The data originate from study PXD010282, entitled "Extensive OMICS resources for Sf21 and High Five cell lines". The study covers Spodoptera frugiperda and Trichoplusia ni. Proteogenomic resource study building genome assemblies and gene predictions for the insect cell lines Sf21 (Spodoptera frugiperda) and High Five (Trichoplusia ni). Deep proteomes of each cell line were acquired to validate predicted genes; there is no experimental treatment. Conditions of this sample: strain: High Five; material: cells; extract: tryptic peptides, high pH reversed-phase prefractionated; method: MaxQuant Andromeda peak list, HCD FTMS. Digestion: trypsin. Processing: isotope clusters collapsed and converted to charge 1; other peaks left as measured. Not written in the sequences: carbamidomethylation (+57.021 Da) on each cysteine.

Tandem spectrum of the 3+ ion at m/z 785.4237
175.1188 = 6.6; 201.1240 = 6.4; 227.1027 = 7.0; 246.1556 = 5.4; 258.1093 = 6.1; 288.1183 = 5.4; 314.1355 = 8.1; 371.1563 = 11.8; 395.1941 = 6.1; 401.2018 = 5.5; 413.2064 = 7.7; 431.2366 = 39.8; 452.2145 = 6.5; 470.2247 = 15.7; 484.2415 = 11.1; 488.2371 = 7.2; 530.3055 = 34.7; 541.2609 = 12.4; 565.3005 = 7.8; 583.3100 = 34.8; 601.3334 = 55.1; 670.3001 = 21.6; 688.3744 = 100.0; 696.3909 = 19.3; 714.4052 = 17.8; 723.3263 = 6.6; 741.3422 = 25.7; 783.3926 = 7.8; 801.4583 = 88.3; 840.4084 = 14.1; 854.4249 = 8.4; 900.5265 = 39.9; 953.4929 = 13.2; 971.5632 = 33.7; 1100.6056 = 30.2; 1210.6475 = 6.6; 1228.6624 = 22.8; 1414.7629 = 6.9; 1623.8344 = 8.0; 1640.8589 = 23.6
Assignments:
  175.1188 y(1) +R
  246.1556 y(2) +A
  431.2366 y(4) +GQ
  530.3055 y(5) +V
  688.3744 y(7) +SA
  801.4583 y(8) +L
  900.5265 y(9) +V
  971.5632 y(10) +A
  1100.6056 y(11) +E
  1228.6624 y(12) +Q
  1414.7629 y(14) +SV
  1640.8589 y(16) +PE
  201.1240 b(2) +IS
  401.2018 b(4) +EA
  714.4052 b(7) +TVL
  1210.6475 y(12)-H2O
  1623.8344 y(16)-NH3
  484.2415 b(5)-H2O
  583.3100 b(6)-H2O
  696.3909 b(7)-H2O
  227.1027 int(PE)
  258.1093 int(QE)
  288.1183 int(SEA)
  314.1355 int(PES)
  413.2064 int(PESV)
  541.2609 int(PESVQ)
  670.3001 int(PESVQE)
Putative IDs: {"ISEATVLPESVQEAVLSAVGQAR": 0.99}
Modifications: none; Calculated monoisotopic mass: 2353.2489 Da; Precursor mass error: +0.2 ppm; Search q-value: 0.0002; Protein: Disks large-associated protein 5 (LOC113498094, A0A7E5VZM5); Position in protein: 393-415; Precursor neutral mass: 2353.249 Da